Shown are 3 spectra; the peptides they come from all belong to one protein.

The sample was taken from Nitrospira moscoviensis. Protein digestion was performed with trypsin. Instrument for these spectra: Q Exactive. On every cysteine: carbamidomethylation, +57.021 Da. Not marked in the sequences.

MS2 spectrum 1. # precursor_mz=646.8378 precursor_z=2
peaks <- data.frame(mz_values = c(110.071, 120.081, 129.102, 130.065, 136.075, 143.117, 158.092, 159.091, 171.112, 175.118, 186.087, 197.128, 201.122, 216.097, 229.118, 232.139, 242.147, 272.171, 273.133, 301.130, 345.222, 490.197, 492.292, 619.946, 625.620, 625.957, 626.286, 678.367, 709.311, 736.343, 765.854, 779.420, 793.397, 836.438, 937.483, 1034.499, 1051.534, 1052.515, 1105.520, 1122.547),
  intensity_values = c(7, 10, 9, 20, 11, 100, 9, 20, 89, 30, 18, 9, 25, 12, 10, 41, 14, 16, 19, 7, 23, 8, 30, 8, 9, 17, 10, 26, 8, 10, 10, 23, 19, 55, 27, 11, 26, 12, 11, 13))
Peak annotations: 143.117 (a2) | 171.112 (b2) | 836.438 (y7) | 232.139 (y2) | 492.292 (y4) | 175.118 (y1) | 937.483 (y8) | 1051.534 (y9) | 678.367 (y5) | 345.222 (y3) | 779.420 (y6) | 159.091 (Imm-W) | 186.087 (int(AN)) | 242.147 (b3) | 216.097 (int(NT)) | 1034.499 (y9-NH3) | 120.081 (Imm-F) | 158.092 (y1-NH3)
Plausible peptides:
#1 GLANTGTWFIGR: 0.99

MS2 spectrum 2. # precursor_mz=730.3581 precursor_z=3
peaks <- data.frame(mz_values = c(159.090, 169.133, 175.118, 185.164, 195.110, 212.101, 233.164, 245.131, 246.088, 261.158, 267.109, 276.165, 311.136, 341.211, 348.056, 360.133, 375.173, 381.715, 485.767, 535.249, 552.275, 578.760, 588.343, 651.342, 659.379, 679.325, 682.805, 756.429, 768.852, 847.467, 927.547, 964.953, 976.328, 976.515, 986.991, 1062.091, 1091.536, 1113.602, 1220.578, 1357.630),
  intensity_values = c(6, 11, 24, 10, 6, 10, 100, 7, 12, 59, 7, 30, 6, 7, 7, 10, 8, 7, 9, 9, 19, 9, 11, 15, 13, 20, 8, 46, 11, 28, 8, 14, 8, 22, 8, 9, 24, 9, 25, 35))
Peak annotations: 233.164 (a2) | 261.158 (b2) | 1357.630 (y11) | 276.165 (y2) | 847.467 (y7) | 1220.578 (y10) | 1091.536 (y9) | 175.118 (y1) | 976.515 (y8) | 679.325 (y11^2) | 552.275 (y4) | 651.342 (y5) | 964.953 (y16^2) | 246.088 (int(MN)) | 360.133 (int(MNN)) | 535.249 (y4-NH3) | 267.109 (int(HE)) | 245.131 (int(LM))
Plausible peptides:
#1 IFLMNNVHEDEPVVFETR: 0.99

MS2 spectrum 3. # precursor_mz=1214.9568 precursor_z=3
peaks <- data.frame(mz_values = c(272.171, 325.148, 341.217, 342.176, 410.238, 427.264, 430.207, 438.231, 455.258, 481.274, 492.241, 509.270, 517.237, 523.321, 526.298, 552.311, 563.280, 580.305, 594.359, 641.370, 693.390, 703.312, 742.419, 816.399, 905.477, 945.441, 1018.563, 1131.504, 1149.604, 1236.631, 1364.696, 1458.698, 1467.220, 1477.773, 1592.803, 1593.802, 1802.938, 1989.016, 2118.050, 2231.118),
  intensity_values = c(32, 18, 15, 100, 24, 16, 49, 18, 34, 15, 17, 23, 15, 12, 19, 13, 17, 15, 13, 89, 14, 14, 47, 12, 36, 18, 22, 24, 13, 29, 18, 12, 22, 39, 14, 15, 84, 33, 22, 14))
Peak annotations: 342.176 (b3) | 641.370 (y6) | 1802.938 (y16) | 430.207 (int(PGFQ)) | 742.419 (y7) | 1477.773 (y13) | 905.477 (y8) | 455.258 (b4) | 1989.016 (y18) | 272.171 (y2) | 1236.631 (y11) | 2118.050 (y19) | 1467.220 (y26^2) | 1018.563 (y9) | 438.231 (b4-NH3) | 325.148 (b3-NH3) | 1364.696 (y12) | 427.264 (a4) | 1593.802 (y14 isotope) | 341.217 (int(NLL)) | 517.237 (int(PGFQS)) | 693.390 (b7-NH3) | 2231.118 (y20) | 703.312 (int(PGFQSW)) | 1592.803 (y14) | 1149.604 (y10) | 1458.698 (y26-NH3^2)
Plausible peptides:
#1 LNNLLAAPGFQSWLEGEPLDIQSMLYTPSGKPR: 0.98

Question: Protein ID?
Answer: ATP-binding protein (NITMOv2_0506, A0A0K2G8N2).

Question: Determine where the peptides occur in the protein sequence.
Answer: LNNLLAAPGFQSWLEGEPLDIQSMLYTPSGKPR (272-304), GLANTGTWFIGR (395-406), IFLMNNVHEDEPVVFETR (447-464).

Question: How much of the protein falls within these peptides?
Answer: The covered part amounts to 63 of 832 residues (8%).